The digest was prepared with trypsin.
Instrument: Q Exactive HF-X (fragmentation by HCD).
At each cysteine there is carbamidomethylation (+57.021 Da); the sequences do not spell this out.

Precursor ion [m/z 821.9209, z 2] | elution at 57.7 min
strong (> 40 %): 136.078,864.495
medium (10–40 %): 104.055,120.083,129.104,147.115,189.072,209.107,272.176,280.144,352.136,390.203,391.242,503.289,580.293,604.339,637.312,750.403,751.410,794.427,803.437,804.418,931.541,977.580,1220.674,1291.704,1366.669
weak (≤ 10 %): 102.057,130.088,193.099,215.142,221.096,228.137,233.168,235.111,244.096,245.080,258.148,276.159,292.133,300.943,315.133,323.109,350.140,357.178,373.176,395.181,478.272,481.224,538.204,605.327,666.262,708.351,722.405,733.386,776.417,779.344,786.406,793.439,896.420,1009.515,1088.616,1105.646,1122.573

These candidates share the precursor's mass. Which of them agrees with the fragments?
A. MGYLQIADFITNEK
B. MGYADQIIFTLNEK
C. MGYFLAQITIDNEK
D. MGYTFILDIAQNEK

Pick B, MGYADQIIFTLNEK. The b and y ion matches total 8 for A, 16 for B, 6 for C and 6 for D.

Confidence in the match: 99%
Fragment annotation:
y1 +K	147.115
y2 +E	276.159
y3 +N	390.203
y4 +L	503.289
y5 +T	604.339
y6 +F	751.410
y7 +I	864.495
y8 +I	977.580
y9 +Q	1105.646
y10 +D	1220.674
y11 +A	1291.704
b2 +MG	189.072
b3 +Y	352.136
b5 +AD	538.204
b6 +Q	666.262
b7 +I	779.344
y1-H2O	129.104
y1-NH3	130.088
y2-H2O	258.148
y3-NH3	373.176
y9-NH3	1088.616
internal GY-CO	193.099
internal TL	215.142
internal GY	221.096
internal LN	228.137
internal YA	235.111
internal DQ	244.096
internal GYA	292.133
internal ADQ	315.133
internal YAD	350.140
imm(E)	102.057
imm(M)	104.055
imm(F)	120.083
imm(Y)	136.078